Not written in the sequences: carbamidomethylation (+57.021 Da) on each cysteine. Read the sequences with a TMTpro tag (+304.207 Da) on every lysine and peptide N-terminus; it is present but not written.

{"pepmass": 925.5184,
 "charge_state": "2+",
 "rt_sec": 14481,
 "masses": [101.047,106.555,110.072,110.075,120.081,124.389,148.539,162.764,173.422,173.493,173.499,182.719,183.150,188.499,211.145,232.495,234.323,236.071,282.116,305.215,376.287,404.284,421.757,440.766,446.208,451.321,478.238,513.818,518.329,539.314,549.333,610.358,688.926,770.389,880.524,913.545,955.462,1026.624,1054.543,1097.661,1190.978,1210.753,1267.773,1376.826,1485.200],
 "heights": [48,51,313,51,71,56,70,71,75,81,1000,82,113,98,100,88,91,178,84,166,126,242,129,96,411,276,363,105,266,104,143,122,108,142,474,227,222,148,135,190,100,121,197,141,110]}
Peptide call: VNPLGGAIALGHPLGC (prob. 0.99)
Modifications: only the fixed ones | Elemental formula: C76[13C]7H137N21[15N]2O22S | Mass error: +1.0 ppm | Matched intensity: 34% | Backbone bonds with an ion: 9 of 15 | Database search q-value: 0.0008 | Observed mass: 1849.022 Da | Termini: one end was not made by the enzyme | Residues whose order the peaks leave open: P3-A7, P13-L14, G15-C16
Identified fragments: 110.072 = imm H | 236.071 = y2 | 305.215 = intact tag | 376.287 = a1 | 404.284 = b1 | 446.208 = y4 | 518.329 = b2 | 913.545 = b7 | 1026.624 = b8 | 1097.661 = b9 | 1210.753 = b10 | 1267.773 = b11

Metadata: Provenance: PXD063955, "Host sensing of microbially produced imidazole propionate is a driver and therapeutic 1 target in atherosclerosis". The biological material was derived from Mus musculus. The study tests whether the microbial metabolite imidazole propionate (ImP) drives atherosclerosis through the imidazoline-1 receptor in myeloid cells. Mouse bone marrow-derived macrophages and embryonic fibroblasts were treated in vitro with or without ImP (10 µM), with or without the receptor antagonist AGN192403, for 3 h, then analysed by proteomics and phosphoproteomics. Protein cleavage by trypsin. Acquisition details: instrument Orbitrap Fusion, fragmentation HCD.